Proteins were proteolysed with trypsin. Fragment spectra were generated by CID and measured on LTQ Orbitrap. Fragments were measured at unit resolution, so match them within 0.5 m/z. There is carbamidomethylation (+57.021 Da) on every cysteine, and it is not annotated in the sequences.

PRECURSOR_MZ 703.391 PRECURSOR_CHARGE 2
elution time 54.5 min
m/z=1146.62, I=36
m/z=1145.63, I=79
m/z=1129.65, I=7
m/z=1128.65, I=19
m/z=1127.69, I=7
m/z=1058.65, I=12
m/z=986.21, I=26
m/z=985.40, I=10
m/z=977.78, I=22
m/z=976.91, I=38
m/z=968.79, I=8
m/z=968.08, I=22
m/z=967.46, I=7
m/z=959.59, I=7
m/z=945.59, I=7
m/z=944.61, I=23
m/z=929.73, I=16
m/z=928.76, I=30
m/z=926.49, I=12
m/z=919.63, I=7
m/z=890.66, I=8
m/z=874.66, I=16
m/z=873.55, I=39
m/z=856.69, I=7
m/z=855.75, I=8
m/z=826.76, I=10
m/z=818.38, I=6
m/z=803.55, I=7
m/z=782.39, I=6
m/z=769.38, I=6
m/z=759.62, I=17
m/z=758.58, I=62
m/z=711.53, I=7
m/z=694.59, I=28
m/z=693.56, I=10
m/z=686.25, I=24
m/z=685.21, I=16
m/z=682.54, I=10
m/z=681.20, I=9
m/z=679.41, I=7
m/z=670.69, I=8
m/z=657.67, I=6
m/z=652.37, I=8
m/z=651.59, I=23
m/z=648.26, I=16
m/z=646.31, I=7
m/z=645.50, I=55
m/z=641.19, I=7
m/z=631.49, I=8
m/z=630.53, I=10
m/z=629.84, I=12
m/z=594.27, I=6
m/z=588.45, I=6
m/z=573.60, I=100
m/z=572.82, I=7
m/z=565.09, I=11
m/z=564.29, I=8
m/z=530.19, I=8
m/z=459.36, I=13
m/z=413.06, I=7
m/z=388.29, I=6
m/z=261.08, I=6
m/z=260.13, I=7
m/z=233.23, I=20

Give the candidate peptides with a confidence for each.
FISNADIGEIAKK
Conf.: very strong

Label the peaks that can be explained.
233.23 is a2, 459.36 is y4, 573.60 is y11²⁺, 588.45 is y5, 629.84 is y12²⁺, 645.50 is y6, 646.31 is y6 iso1, 648.26 is b6, 694.59 is parent-H2O²⁺, 758.58 is y7, 759.62 is y7 iso1, 818.38 is b8, 873.55 is y8, 874.66 is y8 iso1, 944.61 is y9, 945.59 is y9 iso1, 1058.65 is y10, 1127.69 is y11-H2O, 1128.65 is y11-NH3, 1129.65 is y11-NH3 iso1, 1145.63 is y11, 1146.62 is y11 iso1

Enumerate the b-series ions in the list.
b6 and b8.